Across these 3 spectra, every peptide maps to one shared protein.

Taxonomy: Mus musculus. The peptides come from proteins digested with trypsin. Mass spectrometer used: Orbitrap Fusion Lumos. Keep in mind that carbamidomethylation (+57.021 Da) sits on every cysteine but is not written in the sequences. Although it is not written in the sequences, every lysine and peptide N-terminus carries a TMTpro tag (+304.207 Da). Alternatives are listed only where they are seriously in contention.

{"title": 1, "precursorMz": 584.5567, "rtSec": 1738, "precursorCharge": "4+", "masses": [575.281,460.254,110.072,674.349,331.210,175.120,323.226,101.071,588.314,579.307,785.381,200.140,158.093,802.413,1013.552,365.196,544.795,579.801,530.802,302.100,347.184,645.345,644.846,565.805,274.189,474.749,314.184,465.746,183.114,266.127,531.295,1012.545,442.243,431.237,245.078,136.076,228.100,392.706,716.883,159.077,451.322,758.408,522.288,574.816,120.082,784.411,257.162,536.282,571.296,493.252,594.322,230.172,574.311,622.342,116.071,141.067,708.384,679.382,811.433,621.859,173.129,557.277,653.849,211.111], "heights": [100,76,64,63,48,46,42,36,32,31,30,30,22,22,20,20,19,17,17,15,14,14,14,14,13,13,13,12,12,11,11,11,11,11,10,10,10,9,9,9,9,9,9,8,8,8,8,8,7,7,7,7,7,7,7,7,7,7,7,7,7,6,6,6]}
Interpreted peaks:
- 575.281: y5
- 460.254: y4
- 110.072: H immonium
- 674.349: y6
- 331.210: y3
- 175.120: y1
- 101.071: Q immonium
- 588.314: b8²⁺
- 579.307: b8-H2O²⁺
- 785.381: y7-NH3
- 158.093: y1-NH3
- 802.413: y7
- 544.795: b7²⁺
- 579.801: b8-NH3²⁺
- 302.100: int DEG
- 274.189: y2
- 314.184: y3-NH3
- 266.127: int HQ
- 442.243: y4-H2O
- 245.078: int DE
- 392.706: y7-H2O²⁺
- 716.883: b11²⁺
- 159.077: int GT
- 758.408: b12-H2O²⁺
- 120.082: F immonium
- 257.162: y2-NH3
- 536.282: b7-NH3²⁺
- 141.067: int GT-H2O
Possible identities: {"NLHQSGFSLSGTQVDEGVR": "very strong"}

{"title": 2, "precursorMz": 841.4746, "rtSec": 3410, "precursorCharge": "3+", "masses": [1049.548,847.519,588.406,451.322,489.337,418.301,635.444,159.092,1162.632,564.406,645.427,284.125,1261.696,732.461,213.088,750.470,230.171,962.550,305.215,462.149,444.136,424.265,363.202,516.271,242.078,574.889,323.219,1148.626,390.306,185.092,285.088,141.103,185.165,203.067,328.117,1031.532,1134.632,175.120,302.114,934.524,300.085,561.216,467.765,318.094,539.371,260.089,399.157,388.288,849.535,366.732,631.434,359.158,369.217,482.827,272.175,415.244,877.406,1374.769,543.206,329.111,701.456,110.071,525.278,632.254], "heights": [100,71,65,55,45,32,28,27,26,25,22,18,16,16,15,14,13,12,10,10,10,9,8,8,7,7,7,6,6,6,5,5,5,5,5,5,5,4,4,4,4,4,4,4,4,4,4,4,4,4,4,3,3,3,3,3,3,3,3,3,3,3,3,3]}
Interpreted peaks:
- 1049.548: b8
- 847.519: y5
- 588.406: b3
- 451.322: y1
- 489.337: b2
- 418.301: b1
- 635.444: y3
- 159.092: W immonium
- 1162.632: b9
- 564.406: y2
- 645.427: b4
- 284.125: int PDA
- 1261.696: b10
- 732.461: b5
- 213.088: int DP
- 750.470: y4
- 962.550: y6
- 305.215: intact tag
- 424.265: y5²⁺
- 242.078: int GSD-H2O
- 1148.626: y7
- 390.306: a1
- 185.092: int DP-CO
- 203.067: int SD
- 328.117: int DPD
- 1031.532: b8-H2O
- 1134.632: a9
- 302.114: int WD
- 934.524: b7
- 300.085: int DSD-H2O
- 318.094: int DSD
- 260.089: int GSD
- 366.732: y4-H2O²⁺
- 359.158: int VGSD
Possible identities: {"IAVGSDSDLVIWDPDALK": "very strong"}

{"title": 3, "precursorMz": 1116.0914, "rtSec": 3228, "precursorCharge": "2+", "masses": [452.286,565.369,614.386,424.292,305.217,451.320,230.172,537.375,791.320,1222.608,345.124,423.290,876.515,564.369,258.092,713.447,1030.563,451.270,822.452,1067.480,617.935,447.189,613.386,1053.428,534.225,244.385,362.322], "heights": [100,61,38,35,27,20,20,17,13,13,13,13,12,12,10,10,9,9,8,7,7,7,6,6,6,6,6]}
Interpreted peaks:
- 452.286: b1
- 565.369: b2
- 614.386: y2
- 424.292: a1
- 305.217: intact tag
- 451.320: y1
- 537.375: a2
- 345.124: int PCS
- 876.515: y4
- 258.092: int PC
- 713.447: y3
- 822.452: b4
- 447.189: int PFSD
Possible identities: {"FIPCSPFSDYVYK": "very strong"}

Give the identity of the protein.
Dihydropyrimidinase-related protein 3 (Dpysl3, Q62188).

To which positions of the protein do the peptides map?
IAVGSDSDLVIWDPDALK (401-418), FIPCSPFSDYVYK (468-480), NLHQSGFSLSGTQVDEGVR (532-550).

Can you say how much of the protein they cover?
The peptides cover 50 of the 570 residues, i.e. 9%.